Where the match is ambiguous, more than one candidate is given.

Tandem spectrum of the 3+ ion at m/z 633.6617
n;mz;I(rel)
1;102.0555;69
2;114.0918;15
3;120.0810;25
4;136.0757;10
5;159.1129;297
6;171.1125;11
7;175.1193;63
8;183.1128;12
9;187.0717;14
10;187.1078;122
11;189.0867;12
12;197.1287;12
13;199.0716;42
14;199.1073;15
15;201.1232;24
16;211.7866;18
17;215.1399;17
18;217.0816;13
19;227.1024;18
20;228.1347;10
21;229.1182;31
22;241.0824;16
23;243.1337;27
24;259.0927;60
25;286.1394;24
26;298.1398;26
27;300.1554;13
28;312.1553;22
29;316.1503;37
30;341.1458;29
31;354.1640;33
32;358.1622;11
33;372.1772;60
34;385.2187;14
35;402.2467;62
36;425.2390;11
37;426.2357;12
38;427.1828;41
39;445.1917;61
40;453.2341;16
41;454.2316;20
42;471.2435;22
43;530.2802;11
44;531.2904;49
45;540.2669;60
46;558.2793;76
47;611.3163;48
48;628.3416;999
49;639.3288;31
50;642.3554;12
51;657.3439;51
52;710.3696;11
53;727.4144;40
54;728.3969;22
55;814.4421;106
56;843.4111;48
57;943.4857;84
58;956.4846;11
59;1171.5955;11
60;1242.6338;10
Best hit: no reliable match

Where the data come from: In terms of species, the sample is from Bacillus subtilis subsp. subtilis str. 168. Sample conditions: strain: 168. Peptides were produced with trypsin as the protease. Data acquired on Q Exactive.